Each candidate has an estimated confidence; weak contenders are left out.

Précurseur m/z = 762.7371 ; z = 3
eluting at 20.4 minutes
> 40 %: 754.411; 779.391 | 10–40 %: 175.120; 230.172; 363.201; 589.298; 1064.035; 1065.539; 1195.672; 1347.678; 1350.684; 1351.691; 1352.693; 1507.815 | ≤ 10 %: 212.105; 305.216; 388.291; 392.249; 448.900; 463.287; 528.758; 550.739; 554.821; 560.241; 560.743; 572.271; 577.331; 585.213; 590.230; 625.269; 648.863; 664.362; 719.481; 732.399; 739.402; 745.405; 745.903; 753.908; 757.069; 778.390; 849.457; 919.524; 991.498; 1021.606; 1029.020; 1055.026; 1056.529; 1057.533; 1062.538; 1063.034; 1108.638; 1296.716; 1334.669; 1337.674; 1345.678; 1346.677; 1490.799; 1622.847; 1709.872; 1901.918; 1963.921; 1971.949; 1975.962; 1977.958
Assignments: {"y1": 175.120, "internal PN": 212.105, "intact tag": 305.216, "y3": 363.201, "b1": 392.249, "b2": 463.287, "y7²⁺": 554.821, "y5-NH3": 572.271, "b3": 577.331, "y5": 589.298, "y9²⁺": 648.863, "b4": 664.362, "y11-H2O²⁺": 745.405, "y11-NH3²⁺": 745.903, "y11²⁺": 754.411, "p-NH3³⁺": 757.069, "b5": 779.391, "b11²⁺": 849.457, "internal PNTSSK(tmtpro)": 919.524, "y6": 1021.606, "y7": 1108.638, "y8": 1195.672, "y9": 1296.716, "y11-NH3": 1490.799, "y11": 1507.815, "y12": 1622.847, "y13": 1709.872}
Top candidate: (tmtpro)-SANSDPNTSSK(tmtpro)PESTR (secure, 99%)
Modified residues: a TMTpro tag on the N-terminus and a TMTpro tag on K11
Molecular formula: C81[13C]14H158N24[15N]4O36
Monoisotopic mass: 2285.1745 Da
Mass error: +6.6 ppm
Intensity explained: 59%
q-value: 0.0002
Source protein: General transcription factor 3C polypeptide 1 (Gtf3c1, Q8K284)
Location: 748-763
Organism: Mus musculus
Measured neutral mass: 2285.189 Da
Order taken from the database: P6-N7, P12-E13, S14-T15

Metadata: Material from Mus musculus was analysed. The sample: run type: fraction series; material: cerebellum; fraction: 54. Protein cleavage by trypsin. Acquisition: HCD on Orbitrap Exploris 480.